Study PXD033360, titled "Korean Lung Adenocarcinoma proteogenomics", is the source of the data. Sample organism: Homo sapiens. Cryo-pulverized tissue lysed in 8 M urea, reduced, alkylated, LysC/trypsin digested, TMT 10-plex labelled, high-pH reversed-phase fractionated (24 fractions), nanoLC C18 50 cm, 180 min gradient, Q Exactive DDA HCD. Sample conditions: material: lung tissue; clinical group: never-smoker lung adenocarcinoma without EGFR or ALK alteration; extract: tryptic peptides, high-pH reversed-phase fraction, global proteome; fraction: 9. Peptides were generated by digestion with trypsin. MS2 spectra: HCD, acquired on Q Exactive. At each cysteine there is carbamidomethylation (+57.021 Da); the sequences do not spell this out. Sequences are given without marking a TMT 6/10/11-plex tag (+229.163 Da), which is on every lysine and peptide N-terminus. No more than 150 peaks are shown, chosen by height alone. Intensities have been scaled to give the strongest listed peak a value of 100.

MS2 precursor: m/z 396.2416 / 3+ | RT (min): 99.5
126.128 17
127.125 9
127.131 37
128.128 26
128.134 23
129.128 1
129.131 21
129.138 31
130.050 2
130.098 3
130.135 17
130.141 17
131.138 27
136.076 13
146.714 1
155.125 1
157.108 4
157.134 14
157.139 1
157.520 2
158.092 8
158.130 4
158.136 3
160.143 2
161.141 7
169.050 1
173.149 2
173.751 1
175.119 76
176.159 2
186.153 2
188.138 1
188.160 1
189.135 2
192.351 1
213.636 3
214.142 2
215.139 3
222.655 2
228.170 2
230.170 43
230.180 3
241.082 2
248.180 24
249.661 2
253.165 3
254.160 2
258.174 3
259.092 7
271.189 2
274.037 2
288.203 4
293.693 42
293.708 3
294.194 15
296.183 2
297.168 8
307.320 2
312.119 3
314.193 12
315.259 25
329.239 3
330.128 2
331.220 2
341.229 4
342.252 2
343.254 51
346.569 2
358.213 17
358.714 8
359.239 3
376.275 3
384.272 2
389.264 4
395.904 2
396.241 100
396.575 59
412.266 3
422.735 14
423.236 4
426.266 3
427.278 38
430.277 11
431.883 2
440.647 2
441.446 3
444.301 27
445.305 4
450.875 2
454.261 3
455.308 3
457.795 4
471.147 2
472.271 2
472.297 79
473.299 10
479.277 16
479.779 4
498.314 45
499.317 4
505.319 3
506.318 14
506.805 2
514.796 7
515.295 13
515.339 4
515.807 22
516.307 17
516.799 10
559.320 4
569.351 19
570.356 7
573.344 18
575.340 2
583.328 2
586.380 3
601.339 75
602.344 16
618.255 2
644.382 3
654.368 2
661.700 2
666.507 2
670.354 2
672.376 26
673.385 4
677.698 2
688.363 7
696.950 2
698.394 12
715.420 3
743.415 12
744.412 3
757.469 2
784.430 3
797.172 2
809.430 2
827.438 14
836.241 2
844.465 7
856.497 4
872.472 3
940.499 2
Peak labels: 175.119 y1, 331.220 y2, 444.301 y3, 222.655 y3++, 515.339 y4, 258.174 y4++, 586.380 y5, 293.693 y5++, 715.420 y6, 358.213 y6++, 844.465 y7, 422.735 y7++, 343.254 b1, 472.297 b2, 601.339 b3, 672.376 b4, 743.415 b5, 856.497 b6, 506.805 b7++, 157.108 y1-H2O, 158.092 y1-NH3, 314.193 y2-NH3, 427.278 y3-NH3, 214.142 y3-NH3++, 498.314 y4-NH3, 249.661 y4-NH3++, 569.351 y5-NH3, 698.394 y6-NH3, 827.438 y7-NH3, 583.328 b3-H2O, 654.368 b4-H2O, 315.259 a1, 573.344 a3, 644.382 a4, 396.241 precursor+++, 241.082 internal EE-H2O, 259.092 internal EE, 312.119 internal EEA-H2O, 330.128 internal EEA, 341.229 internal ALR, 412.266 internal AALR, 230.170 cleaved tag, 126.128 tag reporter, 127.125 tag reporter, 127.131 tag reporter, 128.128 tag reporter, 128.134 tag reporter, 129.128 tag reporter, 129.131 tag reporter, 129.138 tag reporter, 130.135 tag reporter, 130.141 tag reporter, 131.138 tag reporter, 294.194 y5++ M+1, 358.714 y6++ M+1, 396.575 precursor+++ M+1, 423.236 y7++ M+1, 445.305 y3 M+1, 473.299 b2 M+1, 499.317 y4-NH3 M+1, 570.356 y5-NH3 M+1, 602.344 b3 M+1, 673.385 b4 M+1, 744.412 b5 M+1
Sequence: LEEAALRR 99%
Mods: only the fixed ones
Molecular formula: C48[13C]4H92N15[15N]O15
Mass error: -0.2 ppm
Protein match: PAT complex subunit CCDC47 (CCDC47, Q96A33)
Taxon: Homo sapiens
Neutral mass: 1185.703 Da
Order not shown by the fragments: none